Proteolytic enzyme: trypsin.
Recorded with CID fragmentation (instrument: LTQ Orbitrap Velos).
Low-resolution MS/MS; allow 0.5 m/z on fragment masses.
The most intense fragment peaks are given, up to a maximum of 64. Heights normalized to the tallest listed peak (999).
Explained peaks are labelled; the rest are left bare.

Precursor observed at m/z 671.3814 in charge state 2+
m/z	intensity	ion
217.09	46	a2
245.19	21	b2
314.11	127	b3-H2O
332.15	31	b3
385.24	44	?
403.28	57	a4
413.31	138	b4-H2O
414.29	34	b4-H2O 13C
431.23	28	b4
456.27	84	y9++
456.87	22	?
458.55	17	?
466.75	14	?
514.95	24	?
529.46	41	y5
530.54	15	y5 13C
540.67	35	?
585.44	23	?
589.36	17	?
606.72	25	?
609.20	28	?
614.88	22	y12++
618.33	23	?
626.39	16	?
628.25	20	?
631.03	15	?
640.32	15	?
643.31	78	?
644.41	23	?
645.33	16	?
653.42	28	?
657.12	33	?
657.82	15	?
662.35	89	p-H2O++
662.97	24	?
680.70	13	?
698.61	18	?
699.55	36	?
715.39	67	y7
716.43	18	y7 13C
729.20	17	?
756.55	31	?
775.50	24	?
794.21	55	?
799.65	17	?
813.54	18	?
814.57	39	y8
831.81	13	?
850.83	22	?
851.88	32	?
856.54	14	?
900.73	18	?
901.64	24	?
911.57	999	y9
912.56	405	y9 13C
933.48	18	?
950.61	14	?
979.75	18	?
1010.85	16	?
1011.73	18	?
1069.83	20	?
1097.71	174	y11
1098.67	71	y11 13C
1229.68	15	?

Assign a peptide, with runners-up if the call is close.
IMSVPVGEALIGR
Estimated confidence: 99%
Not ruled out: none

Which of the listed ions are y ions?
y5, y7, y8, y9, y11 and y12.

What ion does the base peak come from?
m/z 911.57 corresponds to y9, i.e. the last 9 residues (PVGEALIGR), charge 1+.